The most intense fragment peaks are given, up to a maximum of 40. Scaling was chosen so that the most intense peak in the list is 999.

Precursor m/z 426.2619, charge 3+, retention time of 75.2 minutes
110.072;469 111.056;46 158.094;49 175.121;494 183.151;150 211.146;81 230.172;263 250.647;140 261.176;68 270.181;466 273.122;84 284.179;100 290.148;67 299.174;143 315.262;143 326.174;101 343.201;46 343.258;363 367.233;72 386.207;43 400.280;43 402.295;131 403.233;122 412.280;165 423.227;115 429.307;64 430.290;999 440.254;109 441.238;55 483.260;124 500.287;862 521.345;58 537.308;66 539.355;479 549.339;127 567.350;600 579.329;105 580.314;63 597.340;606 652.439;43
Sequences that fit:
1) [+229.1629]-LSHLPPLDR - 0.99
Mods: a TMT 6/10/11-plex tag on the N-terminus
Elemental formula: C55[13C]4H98N15[15N]O15
Theoretical neutral mass: 1275.7502 Da
Precursor mass error: +10.7 ppm
Explained intensity: 86%
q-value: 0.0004
Protein: 4-hydroxy-3-methylbut-2-en-1-yl diphosphate synthase (flavodoxin) (ispG, B8FR29)
Protein positions: 285-293
Taxon: Desulfitobacterium hafniense
Precursor neutral mass: 1275.764 Da
Residues whose order the peaks leave open: none
What each peak is:
110.072;469(imm H) 111.056;46(unknown) 158.094;49(y1-17) 175.121;494(y1) 183.151;150(int. LP-28) 211.146;81(int. LP) 230.172;263(whole tag) 250.647;140(y4^2+) 261.176;68(unknown) 270.181;466(unknown) 273.122;84(y2-17) 284.179;100(b3^2+) 290.148;67(y2) 299.174;143(y5^2+) 315.262;143(a1) 326.174;101(int. PLD) 343.201;46(unknown) 343.258;363(b1) 367.233;72(unknown) 386.207;43(y3-17) 400.280;43(unknown) 402.295;131(a2) 403.233;122(y3) 412.280;165(b2-18) 423.227;115(int. PPLD) 429.307;64(unknown) 430.290;999(b2) 440.254;109(unknown) 441.238;55(unknown) 483.260;124(y4-17) 500.287;862(y4) 521.345;58(unknown) 537.308;66(unknown) 539.355;479(a3) 549.339;127(b3-18) 567.350;600(b3) 579.329;105(y5-18) 580.314;63(y5-17) 597.340;606(y5) 652.439;43(unknown)

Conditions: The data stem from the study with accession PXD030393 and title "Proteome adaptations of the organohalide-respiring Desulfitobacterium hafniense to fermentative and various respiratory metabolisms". Sample organism: Desulfitobacterium hafniense DCB-2. Conditions of this sample: strain: DCB-2; material: cells; extract: OFF-Gel peptide fraction; fraction: 09. Cleaved with trypsin. The instrument was Orbitrap Fusion Lumos, and the fragmentation method was HCD.